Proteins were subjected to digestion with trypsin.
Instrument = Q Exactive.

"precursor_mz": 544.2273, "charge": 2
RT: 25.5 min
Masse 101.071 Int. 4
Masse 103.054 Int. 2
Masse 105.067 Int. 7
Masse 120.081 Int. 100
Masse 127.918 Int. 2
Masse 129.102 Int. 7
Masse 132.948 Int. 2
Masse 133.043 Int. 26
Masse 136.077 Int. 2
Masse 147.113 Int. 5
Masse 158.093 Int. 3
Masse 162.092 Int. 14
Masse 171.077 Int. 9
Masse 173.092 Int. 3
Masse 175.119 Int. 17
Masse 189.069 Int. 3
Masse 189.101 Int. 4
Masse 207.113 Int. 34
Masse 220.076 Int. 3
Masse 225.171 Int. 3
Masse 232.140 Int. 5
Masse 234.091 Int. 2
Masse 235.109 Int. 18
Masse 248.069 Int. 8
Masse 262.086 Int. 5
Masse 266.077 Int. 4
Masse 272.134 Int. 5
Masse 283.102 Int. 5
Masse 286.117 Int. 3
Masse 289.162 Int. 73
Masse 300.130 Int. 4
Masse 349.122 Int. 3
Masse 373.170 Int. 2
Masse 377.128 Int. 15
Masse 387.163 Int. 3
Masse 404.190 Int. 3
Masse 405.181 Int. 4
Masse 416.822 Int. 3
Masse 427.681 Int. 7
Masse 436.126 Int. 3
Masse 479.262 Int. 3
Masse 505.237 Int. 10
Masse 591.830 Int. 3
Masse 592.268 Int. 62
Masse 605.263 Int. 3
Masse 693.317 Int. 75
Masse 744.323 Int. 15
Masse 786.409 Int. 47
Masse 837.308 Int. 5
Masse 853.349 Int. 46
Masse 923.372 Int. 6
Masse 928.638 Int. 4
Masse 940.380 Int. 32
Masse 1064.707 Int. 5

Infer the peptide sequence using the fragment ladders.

With m/z 544.2273 and charge 2+, the precursor has a neutral mass of 1086.440 Da.

y series, read from the C-terminus, starting from water plus a proton (19.018):
y1 175.119: +156.101 = R
y2 289.162: +114.043 = N
y3 404.190: +115.028 = D
y4 505.237: +101.047 = T
y5 592.268: +87.031 = S
y6 693.317: +101.049 = T
y7 853.349: +160.032 = C(+57.02)
y8 940.380: +87.031 = S
Subtracting the last y ion from MH+: 147.07 = F

Assigned peptide FSC[+57.0215]TSTDNR, theoretical mass 1086.440 Da.

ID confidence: secure, 99%
Peak annotations:
y1 175.119
y2 289.162
y3 404.190
y4 505.237
y5 592.268
y6 693.317
y7 853.349
y8 940.380
b2 235.109
y1-NH3 158.093
y2-NH3 272.134
y3-NH3 387.163
b3-H2O 377.128
a2 207.113
int(SC[+57.0215]-CO) 220.076
int(C[+57.0215]T-CO) 234.091
int(SC[+57.0215]) 248.069
int(C[+57.0215]T) 262.086
imm F 120.081
imm C(cam) 133.043